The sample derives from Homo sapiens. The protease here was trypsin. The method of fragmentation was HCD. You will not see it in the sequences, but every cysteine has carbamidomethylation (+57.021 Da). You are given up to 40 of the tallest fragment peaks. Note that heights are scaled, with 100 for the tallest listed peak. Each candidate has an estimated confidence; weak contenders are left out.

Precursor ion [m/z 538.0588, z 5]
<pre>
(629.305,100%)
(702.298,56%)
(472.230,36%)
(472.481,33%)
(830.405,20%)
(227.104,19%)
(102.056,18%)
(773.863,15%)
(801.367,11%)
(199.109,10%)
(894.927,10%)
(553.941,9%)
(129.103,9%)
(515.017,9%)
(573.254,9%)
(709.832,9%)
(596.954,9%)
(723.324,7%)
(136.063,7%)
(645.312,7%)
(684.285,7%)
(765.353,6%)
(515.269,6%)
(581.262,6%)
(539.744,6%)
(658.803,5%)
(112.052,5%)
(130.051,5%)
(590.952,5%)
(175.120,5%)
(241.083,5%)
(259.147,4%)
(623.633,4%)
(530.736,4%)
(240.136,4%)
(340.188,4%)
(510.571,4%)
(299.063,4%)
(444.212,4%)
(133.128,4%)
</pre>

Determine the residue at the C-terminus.
Arginine (R).

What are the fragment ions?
[(102.056, "immonium E"), (175.120, "y1+"), (199.109, "int. PE-CO"), (227.104, "int. PE"), (240.136, "b2-H2O+"), (259.147, "y4++"), (340.188, "int. PEI"), (444.212, "b4+"), (553.941, "y13+++"), (573.254, "b5+"), (581.262, "y9++"), (596.954, "y14+++"), (629.305, "y15+++"), (645.312, "y10++"), (684.285, "b6-H2O+"), (702.298, "b6+"), (709.832, "y11++"), (765.353, "y12-NH3++"), (773.863, "y12++"), (801.367, "b7+"), (830.405, "y13++"), (894.927, "y14++")]

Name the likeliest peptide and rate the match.
KEGEEEVPEIQEKEEQEEGRER (very strong, 99%)

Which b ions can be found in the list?
b4, b5, b6 and b7.

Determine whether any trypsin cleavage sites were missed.
Yes: after K1, K13 and R20 (3 in all).

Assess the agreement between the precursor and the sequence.
m/z calculated: 538.0546. Resulting error: +7.8 ppm.

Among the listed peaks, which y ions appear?
y1, y4, y9, y10, y11, y12, y13, y14 and y15.